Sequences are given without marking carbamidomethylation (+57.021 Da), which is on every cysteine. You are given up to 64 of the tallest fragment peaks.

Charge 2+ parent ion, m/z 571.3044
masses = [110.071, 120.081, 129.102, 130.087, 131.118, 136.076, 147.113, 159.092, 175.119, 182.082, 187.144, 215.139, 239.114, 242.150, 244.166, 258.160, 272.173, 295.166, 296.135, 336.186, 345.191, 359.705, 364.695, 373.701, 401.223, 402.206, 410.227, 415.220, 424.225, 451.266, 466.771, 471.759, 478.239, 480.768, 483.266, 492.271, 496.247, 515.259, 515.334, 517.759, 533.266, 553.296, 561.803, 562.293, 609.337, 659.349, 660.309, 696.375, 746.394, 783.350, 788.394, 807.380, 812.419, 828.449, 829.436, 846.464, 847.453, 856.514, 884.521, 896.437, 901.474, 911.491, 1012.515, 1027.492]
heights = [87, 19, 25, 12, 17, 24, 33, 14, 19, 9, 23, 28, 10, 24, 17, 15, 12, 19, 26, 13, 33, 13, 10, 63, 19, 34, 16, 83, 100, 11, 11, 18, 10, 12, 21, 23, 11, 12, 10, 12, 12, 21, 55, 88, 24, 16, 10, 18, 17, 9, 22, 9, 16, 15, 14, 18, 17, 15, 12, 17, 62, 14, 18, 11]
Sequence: TGHSLLHTLY
Match probability: 99%
Runners-up: none
Elemental formula: C52H80N14O15
Monoisotopic mass: 1140.5928 Da
Precursor mass error: +1.3 ppm
Share of listed intensity explained: 53%
Cleavages seen: 7 of 9
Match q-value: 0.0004
Taxon: Mus musculus
Termini: one end was not made by the enzyme
Ions assigned: 110.071 -> immonium H; 136.076 -> immonium Y; 182.082 -> y1; 187.144 -> internal-TL-28; 215.139 -> internal-TL; 239.114 -> internal-HT; 295.166 -> y2; 296.135 -> b3; 364.695 -> b7-18^2; 373.701 -> b7^2; 415.220 -> b8-18^2; 424.225 -> b8^2; 451.266 -> internal-HSLL; 471.759 -> b9-18^2; 478.239 -> b5-18; 480.768 -> b9^2; 483.266 -> y8-18^2; 492.271 -> y8^2; 496.247 -> b5; 515.259 -> y4-18; 533.266 -> y4; 562.293 -> precursor-18^2; 609.337 -> b6; 746.394 -> b7; 829.436 -> b8-18; 846.464 -> y7; 847.453 -> b8

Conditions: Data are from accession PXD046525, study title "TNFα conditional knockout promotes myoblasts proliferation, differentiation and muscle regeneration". The sample is from Mus musculus. The sample: material: primary myoblasts; genotype: floxed control (Tnf flox); time: 2 days differentiation; extract: cytoplasmic protein fraction. Proteins were subjected to digestion with trypsin. Run on Orbitrap Exploris 480, fragmented with HCD.